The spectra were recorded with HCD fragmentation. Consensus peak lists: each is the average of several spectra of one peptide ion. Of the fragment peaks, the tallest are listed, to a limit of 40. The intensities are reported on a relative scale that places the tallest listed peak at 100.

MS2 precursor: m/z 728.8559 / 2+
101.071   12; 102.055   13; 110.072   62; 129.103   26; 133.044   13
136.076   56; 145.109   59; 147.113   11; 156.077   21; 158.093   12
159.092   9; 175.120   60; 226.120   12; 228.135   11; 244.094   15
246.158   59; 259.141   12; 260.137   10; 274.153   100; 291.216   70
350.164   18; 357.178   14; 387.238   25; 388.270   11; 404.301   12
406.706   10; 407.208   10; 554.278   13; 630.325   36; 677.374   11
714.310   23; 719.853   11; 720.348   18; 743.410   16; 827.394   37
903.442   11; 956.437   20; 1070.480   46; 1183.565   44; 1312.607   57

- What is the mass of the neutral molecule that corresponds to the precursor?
  The calculation (m/z − 1.00728) × 2 returns 1455.697 Da.

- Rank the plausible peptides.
  (itraq4)-EINELC(cam)FMTR 0.99

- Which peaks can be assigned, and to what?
  102.055,E immonium
133.044,C(cam) immonium
145.109,cleaved tag
158.093,y1-NH3
175.120,y1
228.135,internal-IN
244.094,internal-NE
246.158,a1
259.141,y2-NH3
274.153,b1
357.178,internal-INE
387.238,b2
407.208,y3
554.278,y4
630.325,b4
714.310,y5
719.853,parent-H2O^2
720.348,parent-NH3^2
743.410,b5
827.394,y6
903.442,b6
956.437,y7
1070.480,y8
1183.565,y9

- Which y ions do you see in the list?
  y1, y3, y4, y5, y6, y7, y8 and y9.

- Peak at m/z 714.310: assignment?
  You are looking at y5 at m/z 714.310, which corresponds to the last 5 residues (CFMTR), charge 1+.

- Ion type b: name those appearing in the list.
  b1, b2, b4, b5 and b6.